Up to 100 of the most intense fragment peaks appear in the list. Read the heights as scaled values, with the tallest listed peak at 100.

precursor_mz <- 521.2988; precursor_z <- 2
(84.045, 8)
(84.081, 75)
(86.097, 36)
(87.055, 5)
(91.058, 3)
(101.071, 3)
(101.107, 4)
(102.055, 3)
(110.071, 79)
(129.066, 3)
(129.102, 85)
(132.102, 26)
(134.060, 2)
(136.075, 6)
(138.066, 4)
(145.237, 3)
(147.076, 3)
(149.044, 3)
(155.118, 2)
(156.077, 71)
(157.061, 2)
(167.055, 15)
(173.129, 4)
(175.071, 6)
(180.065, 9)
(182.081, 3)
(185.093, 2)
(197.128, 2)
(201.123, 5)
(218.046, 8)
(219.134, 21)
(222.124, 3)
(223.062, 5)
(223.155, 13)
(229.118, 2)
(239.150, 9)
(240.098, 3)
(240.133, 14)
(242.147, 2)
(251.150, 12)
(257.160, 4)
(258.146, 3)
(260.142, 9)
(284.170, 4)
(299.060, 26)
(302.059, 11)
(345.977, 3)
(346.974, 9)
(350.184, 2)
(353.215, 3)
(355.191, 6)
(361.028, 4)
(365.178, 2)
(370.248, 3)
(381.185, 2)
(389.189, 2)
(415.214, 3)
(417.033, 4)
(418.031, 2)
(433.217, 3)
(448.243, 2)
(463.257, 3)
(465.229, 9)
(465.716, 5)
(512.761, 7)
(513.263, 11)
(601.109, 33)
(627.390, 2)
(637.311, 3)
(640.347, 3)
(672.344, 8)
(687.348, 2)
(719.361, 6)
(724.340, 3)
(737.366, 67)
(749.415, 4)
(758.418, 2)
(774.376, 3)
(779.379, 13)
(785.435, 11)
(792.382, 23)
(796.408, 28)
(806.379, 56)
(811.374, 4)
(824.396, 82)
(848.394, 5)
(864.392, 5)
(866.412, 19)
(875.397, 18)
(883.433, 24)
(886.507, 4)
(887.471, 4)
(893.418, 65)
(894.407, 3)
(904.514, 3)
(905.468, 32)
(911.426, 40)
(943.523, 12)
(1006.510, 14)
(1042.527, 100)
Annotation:
y1: 156.077
y2: 284.170
y3: 415.214
y6: 672.344
y7: 785.435
b2: 257.160
b3: 370.248
b6: 627.390
b7: 758.418
b8: 886.507
y1-H2O: 138.066
y8-H2O^2: 448.243
b2-H2O: 239.150
b2-NH3: 240.133
b3-NH3: 353.215
a1: 101.107
immonium Q-NH3: 84.045
immonium K-NH3: 84.081
immonium L/I: 86.097
immonium Q: 101.071
immonium H: 110.071
Possible sequences:
* KQIASVMKH, leaning, 75%
* KQLM(ox)QIKH, doubtful, 15%

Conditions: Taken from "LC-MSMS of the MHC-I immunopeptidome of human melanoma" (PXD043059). The origin of the sample is Homo sapiens. Sample details: extract: MHC class I immunoprecipitated peptides. The peptides were analyzed without enzymatic digestion. The mass spectrometer was orbitrap.